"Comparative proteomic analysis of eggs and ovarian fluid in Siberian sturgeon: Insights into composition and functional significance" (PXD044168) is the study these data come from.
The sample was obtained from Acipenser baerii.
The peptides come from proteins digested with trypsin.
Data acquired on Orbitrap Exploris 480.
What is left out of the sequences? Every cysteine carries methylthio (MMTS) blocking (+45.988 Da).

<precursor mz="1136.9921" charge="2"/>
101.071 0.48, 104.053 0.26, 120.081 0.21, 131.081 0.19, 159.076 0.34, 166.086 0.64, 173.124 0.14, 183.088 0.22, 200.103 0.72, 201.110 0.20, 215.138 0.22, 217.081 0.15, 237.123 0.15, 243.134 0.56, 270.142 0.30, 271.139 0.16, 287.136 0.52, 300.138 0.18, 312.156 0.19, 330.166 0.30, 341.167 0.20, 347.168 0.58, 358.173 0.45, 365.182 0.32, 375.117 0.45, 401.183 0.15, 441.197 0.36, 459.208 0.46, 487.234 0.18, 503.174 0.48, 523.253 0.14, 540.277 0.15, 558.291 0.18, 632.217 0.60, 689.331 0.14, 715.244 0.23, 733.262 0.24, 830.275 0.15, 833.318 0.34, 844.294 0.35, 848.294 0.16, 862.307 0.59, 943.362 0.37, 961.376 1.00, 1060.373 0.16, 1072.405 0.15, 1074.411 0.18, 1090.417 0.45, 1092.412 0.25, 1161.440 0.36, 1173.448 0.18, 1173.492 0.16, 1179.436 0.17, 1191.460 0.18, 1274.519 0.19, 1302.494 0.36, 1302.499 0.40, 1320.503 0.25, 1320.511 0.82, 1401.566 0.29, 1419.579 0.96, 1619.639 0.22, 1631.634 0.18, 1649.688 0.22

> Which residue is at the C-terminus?
F (phenylalanine).

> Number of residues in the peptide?
Length: 20 residues.

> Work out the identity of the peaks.
166.086 -> y1 | 237.123 -> y2 | 365.182 -> y3 | 523.253 -> y5 | 243.134 -> b2 | 330.166 -> b3 | 459.208 -> b4 | 833.318 -> b7 | 961.376 -> b8 | 1090.417 -> b9 | 1191.460 -> b10 | 1320.511 -> b11 | 1419.579 -> b12 | 312.156 -> b3-H2O | 441.197 -> b4-H2O | 943.362 -> b8-H2O | 1072.405 -> b9-H2O | 1173.448 -> b10-H2O | 1302.499 -> b11-H2O | 1401.566 -> b12-H2O | 1619.639 -> b14-H2O | 215.138 -> a2 | 131.081 -> internal SA-CO | 159.076 -> internal SA | 200.103 -> internal AQ | 217.081 -> internal ES | 271.139 -> internal AQA | 287.136 -> internal SAQ | 358.173 -> internal SAQA | 375.117 -> internal PCQ | 503.174 -> internal PCQQ | 632.217 -> internal PCQQE | 733.262 -> internal PCQQET | 101.071 -> immonium Q | 104.053 -> immonium M | 120.081 -> immonium F

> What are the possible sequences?
IESEPCQQETEVMSLSAQAF
Confidence in the match: almost certain, 99%

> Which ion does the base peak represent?
Peak at m/z 961.376, assigned b8: the first 8 residues (IESEPCQQ), charge 1+.